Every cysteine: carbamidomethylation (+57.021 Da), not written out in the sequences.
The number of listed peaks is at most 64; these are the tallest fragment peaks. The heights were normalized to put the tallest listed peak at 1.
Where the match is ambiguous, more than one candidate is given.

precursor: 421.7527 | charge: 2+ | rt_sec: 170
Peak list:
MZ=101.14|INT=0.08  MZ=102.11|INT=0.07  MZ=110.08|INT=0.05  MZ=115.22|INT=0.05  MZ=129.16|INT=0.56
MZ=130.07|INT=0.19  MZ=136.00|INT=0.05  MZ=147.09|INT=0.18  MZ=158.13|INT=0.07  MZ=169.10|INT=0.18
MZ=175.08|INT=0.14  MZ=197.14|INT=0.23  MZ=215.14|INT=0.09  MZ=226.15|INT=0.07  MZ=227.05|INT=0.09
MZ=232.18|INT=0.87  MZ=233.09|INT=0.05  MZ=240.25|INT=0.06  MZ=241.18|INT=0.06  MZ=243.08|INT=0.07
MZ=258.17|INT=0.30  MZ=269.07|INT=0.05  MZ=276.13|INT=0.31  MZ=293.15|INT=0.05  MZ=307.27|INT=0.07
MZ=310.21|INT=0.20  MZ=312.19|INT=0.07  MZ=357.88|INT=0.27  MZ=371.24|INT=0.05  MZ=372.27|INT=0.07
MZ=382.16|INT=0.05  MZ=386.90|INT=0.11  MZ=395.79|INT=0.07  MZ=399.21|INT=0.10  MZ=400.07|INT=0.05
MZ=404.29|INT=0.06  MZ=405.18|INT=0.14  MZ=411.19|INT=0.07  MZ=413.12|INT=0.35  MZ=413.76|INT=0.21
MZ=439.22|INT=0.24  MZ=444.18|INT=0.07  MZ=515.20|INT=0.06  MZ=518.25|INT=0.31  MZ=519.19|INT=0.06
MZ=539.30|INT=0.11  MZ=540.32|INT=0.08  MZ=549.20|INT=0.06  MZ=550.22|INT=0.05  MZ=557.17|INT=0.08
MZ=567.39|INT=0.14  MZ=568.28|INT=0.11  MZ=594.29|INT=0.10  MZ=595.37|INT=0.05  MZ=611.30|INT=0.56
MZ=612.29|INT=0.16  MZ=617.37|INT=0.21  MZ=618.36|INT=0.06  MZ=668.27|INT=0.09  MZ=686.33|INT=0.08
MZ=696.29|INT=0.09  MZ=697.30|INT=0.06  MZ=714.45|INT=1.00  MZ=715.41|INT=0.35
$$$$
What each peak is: a_1+ 101.14, y_1-H2O+ 129.16, y_1+ 147.09, b_2+ 226.15, y_2-H2O+ 258.17, y_2+ 276.13, b_3-H2O+ 307.27, y_6++ 357.88, y_3+ 405.18, parent-H2O++ 413.12, y_4+ 518.25, y_4+ isotope 519.19, a_5+ 539.30, b_5+ 567.39, y_5+ 617.37, y_5+ isotope 618.36, b_6+ 696.29, y_6+ 714.45, y_6+ isotope 715.41
Shortlist:
1) KPVLEEK | 99%
Chemical formula: C38H67N9O12
Theoretical neutral mass: 841.4909 Da
Share of listed intensity explained: 47%
Bond coverage: 6 of 6
Protein match: Titin (TTN, Q8WZ42)
Location: 11708-11714
Taxon: Homo sapiens
Observed mass: 841.491 Da

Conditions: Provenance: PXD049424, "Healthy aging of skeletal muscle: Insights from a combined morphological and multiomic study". This sample is of Homo sapiens origin. The sample: material: skeletal muscle biopsy; clinical group: healthy (no neuromuscular disorder); extract: whole tissue protein lysate, tryptic digest. The sample was digested using trypsin. Spectra were recorded on Orbitrap Fusion Lumos using HCD fragmentation. The fragment scans are low resolution (about ±0.5 m/z).